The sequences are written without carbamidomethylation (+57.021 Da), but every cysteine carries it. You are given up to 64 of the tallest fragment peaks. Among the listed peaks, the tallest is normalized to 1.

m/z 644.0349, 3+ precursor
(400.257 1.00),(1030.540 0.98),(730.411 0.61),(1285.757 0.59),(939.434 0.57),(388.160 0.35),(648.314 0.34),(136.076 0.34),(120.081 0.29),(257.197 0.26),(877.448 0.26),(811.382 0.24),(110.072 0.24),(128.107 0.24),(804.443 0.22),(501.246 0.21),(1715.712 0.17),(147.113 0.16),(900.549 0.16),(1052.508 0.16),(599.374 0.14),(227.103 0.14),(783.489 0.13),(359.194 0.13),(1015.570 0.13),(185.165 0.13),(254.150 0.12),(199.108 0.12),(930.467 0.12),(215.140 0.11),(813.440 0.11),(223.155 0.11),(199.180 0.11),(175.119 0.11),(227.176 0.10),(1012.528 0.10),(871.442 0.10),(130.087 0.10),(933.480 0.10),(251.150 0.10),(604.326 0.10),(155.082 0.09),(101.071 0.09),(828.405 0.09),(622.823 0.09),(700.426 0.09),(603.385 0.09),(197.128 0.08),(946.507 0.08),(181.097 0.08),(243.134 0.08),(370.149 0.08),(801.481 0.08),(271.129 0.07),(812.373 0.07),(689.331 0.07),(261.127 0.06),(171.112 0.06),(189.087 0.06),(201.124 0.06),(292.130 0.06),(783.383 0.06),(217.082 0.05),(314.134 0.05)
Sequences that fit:
  KIFLTPTVPESIVQETK (secure)
Mods: none | Share of listed intensity explained: 24% | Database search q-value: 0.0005 | Protein match: Dynein axonemal heavy chain 7 (Dhc36C, A0A6H2EJG3) | Location: 446-462
Ions assigned: 1030.54 y9, 120.08 imm F, 804.44 y7, 147.11 y1, 900.55 b8, 359.19 y3-H2O, 1012.53 y9-H2O, 130.09 y1-NH3, 933.48 y8, 604.33 y5, 101.07 imm Q, 700.43 b6, 603.39 b5, 801.48 b7, 314.13 internal-PES

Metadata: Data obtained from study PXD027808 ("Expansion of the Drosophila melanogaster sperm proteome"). The sample was taken from Drosophila melanogaster. Recorded for this sample: strain: w1118; material: sperm from seminal vesicles; time: 7 days old; medium: cornmeal medium. Protease: trypsin. Acquired on Q Exactive.